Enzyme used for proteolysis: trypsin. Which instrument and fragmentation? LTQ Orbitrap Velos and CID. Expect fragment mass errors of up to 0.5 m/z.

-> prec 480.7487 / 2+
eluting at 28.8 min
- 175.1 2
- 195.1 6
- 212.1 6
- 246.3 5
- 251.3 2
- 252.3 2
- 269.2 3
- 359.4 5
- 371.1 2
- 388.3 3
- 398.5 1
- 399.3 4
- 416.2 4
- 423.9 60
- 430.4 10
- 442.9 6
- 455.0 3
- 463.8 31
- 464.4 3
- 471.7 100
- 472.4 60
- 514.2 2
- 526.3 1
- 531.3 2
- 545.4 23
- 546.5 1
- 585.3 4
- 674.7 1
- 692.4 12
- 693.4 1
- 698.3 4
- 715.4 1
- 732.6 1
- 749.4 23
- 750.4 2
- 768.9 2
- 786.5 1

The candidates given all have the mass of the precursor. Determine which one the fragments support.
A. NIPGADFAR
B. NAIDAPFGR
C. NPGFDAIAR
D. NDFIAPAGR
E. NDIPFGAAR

Candidate C.

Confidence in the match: secure
Peaks accounted for:
mz,ion
175.1,y1
195.1,b2-NH3
212.1,b2
246.3,y2
269.2,b3
359.4,y3
388.3,a4
399.3,b4-NH3
416.2,b4
423.9,y8++
430.4,y4
471.7,parent-H2O++
514.2,b5-NH3
531.3,b5
545.4,y5
546.5,y5 isotope
585.3,b6-NH3
692.4,y6
693.4,y6 isotope
715.4,b7
749.4,y7
750.4,y7 isotope
786.5,b8